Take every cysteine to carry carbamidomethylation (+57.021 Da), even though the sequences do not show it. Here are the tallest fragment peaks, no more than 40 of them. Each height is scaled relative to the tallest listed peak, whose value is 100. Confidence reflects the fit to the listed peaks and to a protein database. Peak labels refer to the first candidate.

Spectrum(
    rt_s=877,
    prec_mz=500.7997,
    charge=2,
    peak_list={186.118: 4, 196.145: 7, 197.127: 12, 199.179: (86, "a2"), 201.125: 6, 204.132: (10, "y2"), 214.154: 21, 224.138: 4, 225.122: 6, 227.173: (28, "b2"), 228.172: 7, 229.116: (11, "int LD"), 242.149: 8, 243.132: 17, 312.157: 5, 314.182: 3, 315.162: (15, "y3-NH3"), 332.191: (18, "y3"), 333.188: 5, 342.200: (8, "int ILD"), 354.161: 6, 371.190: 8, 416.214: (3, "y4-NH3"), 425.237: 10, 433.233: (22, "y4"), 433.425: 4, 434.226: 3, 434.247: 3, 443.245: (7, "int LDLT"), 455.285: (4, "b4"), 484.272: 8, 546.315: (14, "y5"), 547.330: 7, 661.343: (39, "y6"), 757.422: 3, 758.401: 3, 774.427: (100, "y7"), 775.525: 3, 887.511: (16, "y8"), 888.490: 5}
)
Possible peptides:
#1 IILDLTQGK	99%
Calculated mass: 999.5964 Da; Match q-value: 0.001; Measured neutral mass: 999.585 Da; Stretches of unproven order: G8-K9

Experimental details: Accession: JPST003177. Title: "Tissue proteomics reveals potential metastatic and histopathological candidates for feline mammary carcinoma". The protein sample was treated with trypsin for digestion.